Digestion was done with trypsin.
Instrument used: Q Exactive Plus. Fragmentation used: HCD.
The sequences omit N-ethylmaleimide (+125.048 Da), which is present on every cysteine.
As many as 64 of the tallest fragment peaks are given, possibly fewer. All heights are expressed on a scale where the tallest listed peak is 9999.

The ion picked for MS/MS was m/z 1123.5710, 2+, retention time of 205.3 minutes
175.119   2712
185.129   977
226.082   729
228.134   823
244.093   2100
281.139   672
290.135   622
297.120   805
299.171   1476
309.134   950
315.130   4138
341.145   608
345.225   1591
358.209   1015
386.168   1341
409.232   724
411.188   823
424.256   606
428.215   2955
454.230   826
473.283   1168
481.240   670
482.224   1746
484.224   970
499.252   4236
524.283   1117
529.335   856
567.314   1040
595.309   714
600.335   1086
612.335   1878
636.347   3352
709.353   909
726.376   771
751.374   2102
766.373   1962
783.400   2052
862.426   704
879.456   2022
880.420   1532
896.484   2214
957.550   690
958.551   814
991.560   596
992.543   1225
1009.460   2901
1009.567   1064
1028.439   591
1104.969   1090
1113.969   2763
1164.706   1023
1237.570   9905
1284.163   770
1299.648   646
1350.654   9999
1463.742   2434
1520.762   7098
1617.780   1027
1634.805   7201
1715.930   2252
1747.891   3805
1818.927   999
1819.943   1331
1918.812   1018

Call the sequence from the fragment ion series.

Taking the precursor at m/z 1123.5710 with its charge of 2+, we get a neutral mass of 2245.127 Da.

y series, C-terminal end first, starting from the mass of water plus a proton (19.018):
y1 175.119: +156.101 = R
y3 345.225: +170.106 = tentatively A + V, or G + L/I, order unknown
y4 473.283: +128.058 = Q
y5 636.347: +163.064 = Y
y6 751.374: +115.027 = D
y7 880.420: +129.046 = E
y8 1009.460: +129.040 = E
y10 1237.570: +228.110 = tentatively D + L/I, or E + V, or M + P, order unknown
y11 1350.654: +113.084 = L/I
y12 1463.742: +113.088 = L/I
y13 1520.762: +57.020 = G
y14 1634.805: +114.043 = N
y15 1747.891: +113.086 = L/I
y16 1818.927: +71.036 = A
End of the y ladder to MH+: 427.21 = a stretch that the mass alone does not identify

With a proton (1.007) as the starting point, the b ladder from the N-terminus reads:
b2 185.129: +184.122 = tentatively A + L/I, order unknown
b3 299.171: +114.042 = N
b4 428.215: +129.044 = E
b5 499.252: +71.037 = A
b6 612.335: +113.083 = L/I
b7 726.376: +114.041 = N
b8 783.400: +57.024 = G
b9 896.484: +113.084 = L/I
b10 1009.567: +113.083 = L/I

Sequence with mass gaps: <184.122>NEALNGLL<228.110>EEDYQ<170.106>R. Leu and Ile weigh the same, so both are written L.

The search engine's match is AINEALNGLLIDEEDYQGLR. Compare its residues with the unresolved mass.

184.122: AI, 184.121 by calculation
228.110: ID, 228.111 by calculation
170.106: GL, 170.106 by calculation
Its calculated mass is 2245.123 Da, and the precursor gives 2245.127.

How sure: 0.99
Ion assignments:
175.119 → y1
185.129 → b2
226.082 → internal NE-H2O
228.134 → internal IN
244.093 → internal NE
297.120 → internal NEA-H2O
299.171 → b3
315.130 → internal NEA
345.225 → y3
411.188 → b4-NH3
428.215 → b4
473.283 → y4
481.240 → b5-H2O
482.224 → b5-NH3
499.252 → b5
595.309 → b6-NH3
612.335 → b6
636.347 → y5
709.353 → b7-NH3
726.376 → b7
751.374 → y6
766.373 → b8-NH3
783.400 → b8
879.456 → b9-NH3
880.420 → y7
896.484 → b9
991.560 → b10-H2O
992.543 → b10-NH3
1009.460 → y8
1009.567 → b10
1237.570 → y10
1350.654 → y11
1463.742 → y12
1520.762 → y13
1617.780 → y14-NH3
1634.805 → y14
1747.891 → y15
1818.927 → y16
1819.943 → y16 13C